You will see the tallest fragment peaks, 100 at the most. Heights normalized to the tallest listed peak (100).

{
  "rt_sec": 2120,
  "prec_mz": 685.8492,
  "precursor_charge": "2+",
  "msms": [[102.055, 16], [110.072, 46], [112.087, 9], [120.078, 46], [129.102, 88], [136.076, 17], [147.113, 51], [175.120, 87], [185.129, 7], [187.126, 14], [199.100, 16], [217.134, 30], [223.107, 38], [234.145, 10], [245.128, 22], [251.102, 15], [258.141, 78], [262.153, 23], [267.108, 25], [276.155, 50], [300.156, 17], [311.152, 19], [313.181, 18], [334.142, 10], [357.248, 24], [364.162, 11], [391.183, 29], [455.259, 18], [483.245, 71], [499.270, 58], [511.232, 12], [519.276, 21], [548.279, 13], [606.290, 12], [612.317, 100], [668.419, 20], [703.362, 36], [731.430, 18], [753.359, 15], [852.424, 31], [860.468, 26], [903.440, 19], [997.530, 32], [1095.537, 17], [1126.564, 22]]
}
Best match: FPEHELVKDEK - confident, 99%
Monoisotopic mass: 1369.6878 Da | Error: -2.9 ppm | Matched intensity: 55% | Precursor neutral mass: 1369.684 Da
Peaks accounted for:
- y1, 147.11
- y2, 276.16
- y3, 391.18
- y4, 519.28
- y6, 731.43
- y7, 860.47
- y8, 997.53
- y8^2, 499.27
- y9, 1126.56
- y10^2, 612.32
- b2, 245.13
- b4, 511.23
- b6, 753.36
- b7, 852.42
- b9, 1095.54
- b9^2, 548.28
- y1-18, 129.10
- a2, 217.13
- EH internal, 267.11
- PEH internal, 364.16
- PEHEL internal, 606.29
- immonium E, 102.06
- immonium H, 110.07

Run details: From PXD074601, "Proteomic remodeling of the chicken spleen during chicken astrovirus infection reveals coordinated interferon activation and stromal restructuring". Sample species: Gallus gallus. Recorded for this sample: strain: specific-pathogen-free White Leghorn; material: spleen; time: 4 days post-infection. The sample was digested using trypsin. Instrument: Q Exactive.